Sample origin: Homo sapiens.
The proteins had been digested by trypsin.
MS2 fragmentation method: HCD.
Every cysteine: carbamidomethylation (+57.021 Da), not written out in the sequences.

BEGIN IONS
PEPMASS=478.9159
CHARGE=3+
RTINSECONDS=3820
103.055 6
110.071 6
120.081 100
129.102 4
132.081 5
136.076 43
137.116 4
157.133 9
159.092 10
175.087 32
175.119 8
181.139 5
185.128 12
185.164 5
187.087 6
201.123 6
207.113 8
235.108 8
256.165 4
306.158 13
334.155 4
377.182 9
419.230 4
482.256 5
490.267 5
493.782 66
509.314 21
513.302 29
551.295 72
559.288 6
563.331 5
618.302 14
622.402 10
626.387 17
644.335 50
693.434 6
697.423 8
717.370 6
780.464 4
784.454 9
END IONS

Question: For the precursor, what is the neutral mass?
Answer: Take the m/z, subtract 1.00728, multiply what remains by 3, and you get 1433.726 Da.

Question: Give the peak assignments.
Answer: Imm-F (120.08), y9(2+) (551.30), y8(2+) (493.78), y10(2+) (644.34), y5 (618.30), a2 (306.16), Imm-W (159.09), y1 (175.12), y6 (717.37), b2 (334.16)

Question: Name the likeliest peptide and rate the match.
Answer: {"FWDLRVPSCVR": "99%"}

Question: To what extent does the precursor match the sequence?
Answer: Theoretical m/z = 478.9152, thus error = +1.4 ppm.

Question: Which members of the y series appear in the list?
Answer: y1, y5, y6, y8, y9 and y10.

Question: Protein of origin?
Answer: WD repeat-containing protein 47 (WDR47, O94967), residues 780 to 790.